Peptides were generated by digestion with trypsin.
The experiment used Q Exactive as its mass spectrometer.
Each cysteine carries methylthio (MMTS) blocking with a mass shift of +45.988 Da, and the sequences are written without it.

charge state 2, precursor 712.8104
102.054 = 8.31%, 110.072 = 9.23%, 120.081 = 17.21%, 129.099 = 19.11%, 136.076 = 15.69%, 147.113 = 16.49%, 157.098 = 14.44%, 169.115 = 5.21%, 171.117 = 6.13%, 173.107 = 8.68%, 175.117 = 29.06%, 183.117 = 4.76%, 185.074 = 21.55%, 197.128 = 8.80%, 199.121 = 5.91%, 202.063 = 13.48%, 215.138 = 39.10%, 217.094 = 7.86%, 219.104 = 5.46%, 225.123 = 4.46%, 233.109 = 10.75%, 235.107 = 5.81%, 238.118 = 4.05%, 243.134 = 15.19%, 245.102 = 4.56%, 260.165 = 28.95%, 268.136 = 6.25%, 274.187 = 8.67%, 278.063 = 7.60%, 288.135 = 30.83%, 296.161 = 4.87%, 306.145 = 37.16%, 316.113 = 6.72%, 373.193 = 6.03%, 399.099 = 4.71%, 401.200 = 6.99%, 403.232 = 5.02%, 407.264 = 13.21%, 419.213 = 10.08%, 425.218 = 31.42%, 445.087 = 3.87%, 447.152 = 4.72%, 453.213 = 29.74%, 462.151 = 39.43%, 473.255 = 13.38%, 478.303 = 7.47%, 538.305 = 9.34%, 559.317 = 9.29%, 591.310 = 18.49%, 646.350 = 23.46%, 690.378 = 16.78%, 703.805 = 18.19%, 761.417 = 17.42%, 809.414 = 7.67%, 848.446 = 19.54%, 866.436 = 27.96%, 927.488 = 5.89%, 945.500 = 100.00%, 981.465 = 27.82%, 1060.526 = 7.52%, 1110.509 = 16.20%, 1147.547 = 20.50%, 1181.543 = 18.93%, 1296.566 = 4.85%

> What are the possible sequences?
1) QCSDPSAVESLSR: 99%

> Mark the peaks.
y1 = 175.117; y5 = 591.310; y6 = 690.378; y7 = 761.417; y8 = 848.446; y9 = 945.500; y9^2 = 473.255; y10 = 1060.526; y11 = 1147.547; y12 = 1296.566; b2 = 278.063; y9-H2O = 927.488; prec-H2O^2 = 703.805; immonium E = 102.054
Looks chimeric with: ELAEDGYSGVEVR (2+), giving b2 = 243.134; y2 = 274.187; y3 = 403.232; y5 = 559.317; y6 = 646.350; y7 = 809.414; y8 = 866.436; y9 = 981.465; y10 = 1110.509; y11 = 1181.543